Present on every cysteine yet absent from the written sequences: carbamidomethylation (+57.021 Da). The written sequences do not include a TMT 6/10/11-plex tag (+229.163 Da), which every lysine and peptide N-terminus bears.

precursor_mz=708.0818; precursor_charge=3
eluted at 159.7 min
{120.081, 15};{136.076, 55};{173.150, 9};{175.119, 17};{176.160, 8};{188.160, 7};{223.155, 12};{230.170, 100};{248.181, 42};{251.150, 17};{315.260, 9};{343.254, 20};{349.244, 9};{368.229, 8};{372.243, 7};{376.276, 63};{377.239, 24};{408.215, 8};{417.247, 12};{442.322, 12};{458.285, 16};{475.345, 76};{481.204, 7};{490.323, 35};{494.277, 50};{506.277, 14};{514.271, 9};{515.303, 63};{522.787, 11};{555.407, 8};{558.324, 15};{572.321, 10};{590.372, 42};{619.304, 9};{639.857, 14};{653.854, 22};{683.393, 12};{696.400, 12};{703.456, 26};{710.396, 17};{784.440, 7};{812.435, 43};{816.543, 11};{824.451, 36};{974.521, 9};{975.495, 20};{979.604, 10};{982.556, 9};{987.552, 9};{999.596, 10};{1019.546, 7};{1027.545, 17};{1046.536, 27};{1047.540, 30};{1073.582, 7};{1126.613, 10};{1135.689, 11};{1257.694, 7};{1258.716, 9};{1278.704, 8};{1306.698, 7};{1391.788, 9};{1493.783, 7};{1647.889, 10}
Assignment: FIPREN[Deamidated]GVYLIDVK, very likely, 95%
Mods: deamidation on N6
Molecular formula: C94[13C]8H162N20[15N]2O26
Bonds covered: 11 of 13
Protein match: Filamin-A (FLNA, P21333)
Location: 2392-2405
Organism: Homo sapiens
Precursor neutral mass: 2121.224 Da
Residues the ladder does not order: P3-R4, E5-N6
Explained peaks: {"376.276": "y1", "475.345": "y2", "590.372": "y3", "703.456": "y4", "816.543": "y5", "979.604": "y6", "1135.689": "y8", "377.239": "b1", "490.323": "b2", "372.243": "b4^2", "987.552": "b6", "494.277": "b6^2", "522.787": "b7^2", "572.321": "b8^2", "1306.698": "b9", "653.854": "b9^2", "710.396": "b10^2", "1647.889": "b12", "824.451": "b12^2", "1027.545": "b7-NH3", "514.271": "b7-NH3^2", "1126.613": "b8-NH3", "349.244": "a1", "1278.704": "a9", "120.081": "imm. F", "136.076": "imm. Y", "230.170": "whole tag"}

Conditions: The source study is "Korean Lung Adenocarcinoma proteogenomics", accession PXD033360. Species sampled: Homo sapiens. Cleaved with trypsin. Spectra from Q Exactive, fragmentation method HCD.